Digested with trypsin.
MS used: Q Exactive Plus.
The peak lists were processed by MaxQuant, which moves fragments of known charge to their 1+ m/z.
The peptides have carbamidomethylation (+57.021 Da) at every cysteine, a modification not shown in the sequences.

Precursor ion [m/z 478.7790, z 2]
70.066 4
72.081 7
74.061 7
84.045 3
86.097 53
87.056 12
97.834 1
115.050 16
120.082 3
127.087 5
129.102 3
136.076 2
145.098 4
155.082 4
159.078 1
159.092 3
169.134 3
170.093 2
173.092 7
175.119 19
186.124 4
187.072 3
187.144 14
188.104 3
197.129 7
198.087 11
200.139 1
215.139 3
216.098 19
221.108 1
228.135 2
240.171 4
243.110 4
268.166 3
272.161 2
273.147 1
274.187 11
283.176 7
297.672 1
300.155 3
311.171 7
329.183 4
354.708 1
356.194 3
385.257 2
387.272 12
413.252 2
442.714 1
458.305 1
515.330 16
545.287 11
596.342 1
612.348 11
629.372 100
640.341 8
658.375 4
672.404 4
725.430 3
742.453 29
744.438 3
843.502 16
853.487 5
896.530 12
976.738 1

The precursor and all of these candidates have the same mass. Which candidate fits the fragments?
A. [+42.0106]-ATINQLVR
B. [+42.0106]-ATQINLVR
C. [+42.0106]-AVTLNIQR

Answer: A, [+42.0106]-ATINQLVR. b and y ions with a match: 7 for A, 5 for B and 3 for C.

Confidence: 99%
Fragment assignments: 72.081 immonium V | 74.061 immonium T | 84.045 immonium Q-NH3 | 86.097 immonium L/I | 87.056 immonium N | 175.119 y1 | 187.144 TI-CO internal | 197.129 TI-H2O internal | 200.139 IN-CO internal | 215.139 TI internal | 228.135 IN internal | 243.110 NQ internal | 274.187 y2 | 311.171 TIN-H2O internal | 329.183 TIN internal | 356.194 INQ internal | 387.272 y3 | 413.252 y7-H2O(2+) | 515.330 y4 | 612.348 y5-NH3 | 629.372 y5 | 725.430 y6-NH3 | 742.453 y6 | 843.502 y7